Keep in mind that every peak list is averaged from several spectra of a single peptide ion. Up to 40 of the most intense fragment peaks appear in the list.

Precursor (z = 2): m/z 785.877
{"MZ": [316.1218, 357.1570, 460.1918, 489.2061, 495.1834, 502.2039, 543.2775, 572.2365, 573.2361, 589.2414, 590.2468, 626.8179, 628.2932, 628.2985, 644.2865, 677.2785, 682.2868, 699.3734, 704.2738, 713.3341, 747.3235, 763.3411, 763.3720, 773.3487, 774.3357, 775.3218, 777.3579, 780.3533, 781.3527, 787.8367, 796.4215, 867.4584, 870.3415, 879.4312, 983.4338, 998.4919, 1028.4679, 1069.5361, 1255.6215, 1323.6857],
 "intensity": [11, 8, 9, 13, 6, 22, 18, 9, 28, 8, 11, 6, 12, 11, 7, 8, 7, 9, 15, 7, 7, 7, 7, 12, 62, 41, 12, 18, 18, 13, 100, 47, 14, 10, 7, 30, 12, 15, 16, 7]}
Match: WEWAMAPGVSPSPR (high, 99%)
Mods: none
Calculated mass: 1569.7398 Da
Share of listed intensity explained: 60%
Backbone bonds with an ion: 7 of 13
Order not fixed by the main ion series: W1-E2, G8-V9, S10-R14
Peaks accounted for:
316.1218 b2
357.1570 int MAPG
460.1918 int WAMA
502.2039 b3
543.2775 y5
573.2361 b4
628.2985 y12^2
699.3734 y7
704.2738 b5
747.3235 a6
775.3218 b6
777.3579 p-NH3^2
796.4215 y8
867.4584 y9
998.4919 y10
1028.4679 b9
1069.5361 y11
1255.6215 y12

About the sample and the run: The biological source of the sample is Zea mays. The experiment used CID for fragmentation.